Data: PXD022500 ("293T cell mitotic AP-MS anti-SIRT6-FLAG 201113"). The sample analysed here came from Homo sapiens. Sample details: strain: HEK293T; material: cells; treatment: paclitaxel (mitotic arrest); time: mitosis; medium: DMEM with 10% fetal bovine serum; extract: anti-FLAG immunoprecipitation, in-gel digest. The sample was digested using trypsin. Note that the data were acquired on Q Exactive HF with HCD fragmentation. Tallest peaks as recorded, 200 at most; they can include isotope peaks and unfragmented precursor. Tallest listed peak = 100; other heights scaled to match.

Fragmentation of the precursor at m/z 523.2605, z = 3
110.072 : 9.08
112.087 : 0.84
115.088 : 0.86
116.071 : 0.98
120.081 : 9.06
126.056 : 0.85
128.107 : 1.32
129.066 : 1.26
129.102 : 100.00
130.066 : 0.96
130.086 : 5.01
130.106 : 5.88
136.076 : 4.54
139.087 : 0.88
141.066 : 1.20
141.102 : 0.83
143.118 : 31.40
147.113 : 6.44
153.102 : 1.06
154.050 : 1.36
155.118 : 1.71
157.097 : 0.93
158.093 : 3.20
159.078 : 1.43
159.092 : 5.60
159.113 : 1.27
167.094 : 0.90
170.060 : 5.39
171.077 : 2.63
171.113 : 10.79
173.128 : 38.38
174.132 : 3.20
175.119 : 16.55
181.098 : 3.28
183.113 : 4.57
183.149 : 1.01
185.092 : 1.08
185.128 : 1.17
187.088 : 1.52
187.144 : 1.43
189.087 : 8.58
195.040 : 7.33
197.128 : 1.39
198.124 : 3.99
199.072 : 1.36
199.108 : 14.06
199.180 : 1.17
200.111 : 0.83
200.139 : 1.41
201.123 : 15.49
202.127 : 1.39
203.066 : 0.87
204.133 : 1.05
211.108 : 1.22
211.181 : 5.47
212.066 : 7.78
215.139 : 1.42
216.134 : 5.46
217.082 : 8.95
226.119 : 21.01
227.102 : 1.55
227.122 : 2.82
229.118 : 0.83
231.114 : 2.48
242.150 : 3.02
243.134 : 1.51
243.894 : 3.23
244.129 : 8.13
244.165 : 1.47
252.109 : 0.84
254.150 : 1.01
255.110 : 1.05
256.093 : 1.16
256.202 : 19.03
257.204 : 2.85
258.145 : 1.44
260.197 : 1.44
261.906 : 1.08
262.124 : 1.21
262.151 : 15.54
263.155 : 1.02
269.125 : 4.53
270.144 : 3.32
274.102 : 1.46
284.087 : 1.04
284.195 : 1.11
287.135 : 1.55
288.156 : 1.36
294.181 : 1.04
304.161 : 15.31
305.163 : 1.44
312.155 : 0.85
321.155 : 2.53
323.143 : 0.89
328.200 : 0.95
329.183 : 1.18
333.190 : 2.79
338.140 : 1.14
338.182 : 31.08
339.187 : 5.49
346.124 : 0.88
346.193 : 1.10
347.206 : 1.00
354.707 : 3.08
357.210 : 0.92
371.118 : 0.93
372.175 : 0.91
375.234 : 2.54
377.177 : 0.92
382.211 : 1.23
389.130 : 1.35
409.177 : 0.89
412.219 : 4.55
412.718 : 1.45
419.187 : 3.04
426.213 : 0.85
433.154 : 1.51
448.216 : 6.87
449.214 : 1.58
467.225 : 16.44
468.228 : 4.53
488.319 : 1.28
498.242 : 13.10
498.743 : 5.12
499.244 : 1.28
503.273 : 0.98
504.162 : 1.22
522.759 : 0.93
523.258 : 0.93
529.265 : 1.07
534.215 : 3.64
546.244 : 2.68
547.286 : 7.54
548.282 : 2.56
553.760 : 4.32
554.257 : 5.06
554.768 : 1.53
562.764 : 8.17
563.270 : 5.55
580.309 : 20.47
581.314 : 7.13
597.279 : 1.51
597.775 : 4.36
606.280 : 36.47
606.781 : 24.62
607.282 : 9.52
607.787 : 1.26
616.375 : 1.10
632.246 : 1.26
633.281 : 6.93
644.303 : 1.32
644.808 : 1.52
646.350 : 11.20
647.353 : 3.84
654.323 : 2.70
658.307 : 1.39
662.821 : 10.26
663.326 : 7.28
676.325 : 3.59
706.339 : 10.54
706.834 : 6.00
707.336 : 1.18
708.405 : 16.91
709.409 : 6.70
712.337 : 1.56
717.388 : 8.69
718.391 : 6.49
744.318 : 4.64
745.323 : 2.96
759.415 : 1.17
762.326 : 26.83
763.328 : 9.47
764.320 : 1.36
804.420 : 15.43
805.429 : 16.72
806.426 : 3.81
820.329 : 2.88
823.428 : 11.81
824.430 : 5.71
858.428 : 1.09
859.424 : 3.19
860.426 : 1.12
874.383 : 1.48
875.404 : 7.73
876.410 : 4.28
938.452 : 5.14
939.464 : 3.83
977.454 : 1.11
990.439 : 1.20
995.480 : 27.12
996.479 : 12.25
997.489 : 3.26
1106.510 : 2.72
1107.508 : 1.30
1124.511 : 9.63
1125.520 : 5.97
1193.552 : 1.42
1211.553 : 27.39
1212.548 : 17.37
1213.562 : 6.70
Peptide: [Carbamidomethyl]-VSISEGDDKIEYR, fairly confident
PTMs: carbamidomethylation on the N-terminus | Molecular formula: C66H106N18O26 | Monoisotopic mass: 1566.7526 Da | Share of listed intensity explained: 59% | Bond coverage: 12 of 12 | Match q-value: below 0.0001 | Protein match: rRNA 2'-O-methyltransferase fibrillarin (FBL, P22087) | Position in protein: 123-135 | Neutral mass: 1566.760 Da
Assigned peaks: y1 = 175.119, y2 = 338.182, y3 = 467.225, y4 = 580.309, y5 = 708.405, y5^2 = 354.707, y6 = 823.428, y6^2 = 412.219, y7 = 938.452, y8 = 995.480, y8^2 = 498.242, y9 = 1124.511, y9^2 = 562.764, y10 = 1211.553, y10^2 = 606.280, y11^2 = 662.821, y12^2 = 706.339, b1 = 157.097, b2 = 244.129, b3 = 357.210, y1-NH3 = 158.093, y2-NH3 = 321.155, y3-H2O = 449.214, y5-NH3^2 = 346.193, y9-H2O = 1106.510, y9-H2O^2 = 553.760, y10-H2O = 1193.552, y10-H2O^2 = 597.279, b2-H2O = 226.119, a1 = 129.102, a2 = 216.134, prec^3 = 523.258, int. SI-CO = 173.128, int. SI-H2O = 183.113, int. SE-CO = 189.087, int. SE-H2O = 199.072, int. SI = 201.123, int. IE-CO = 215.139, int. SE = 217.082, int. IE = 243.134, int. SEG-H2O = 256.093, int. SIS-H2O = 270.144, int. SEG = 274.102, int. SIS = 288.156, int. SEGD = 389.130, imm. R-NH3 = 112.087, imm. Y = 136.076, a1 iso1 = 130.106, int. SI-CO iso1 = 174.132, int. SI iso1 = 202.127, b2-H2O iso1 = 227.122, y2 iso1 = 339.187, y6^2 iso1 = 412.718, y3 iso1 = 468.228, y8^2 iso1 = 498.743, y8^2 iso2 = 499.244, y9-H2O^2 iso1 = 554.257, y9^2 iso1 = 563.270, y4 iso1 = 581.314, y10^2 iso1 = 606.781, y10^2 iso2 = 607.282, y10^2 iso3 = 607.787, y11^2 iso1 = 663.326, y5 iso1 = 709.409, y6 iso1 = 824.430, y7 iso1 = 939.464, y8 iso1 = 996.479, y8 iso2 = 997.489, y9-H2O iso1 = 1107.508, y9 iso1 = 1125.520, y10 iso1 = 1212.548, y10 iso2 = 1213.562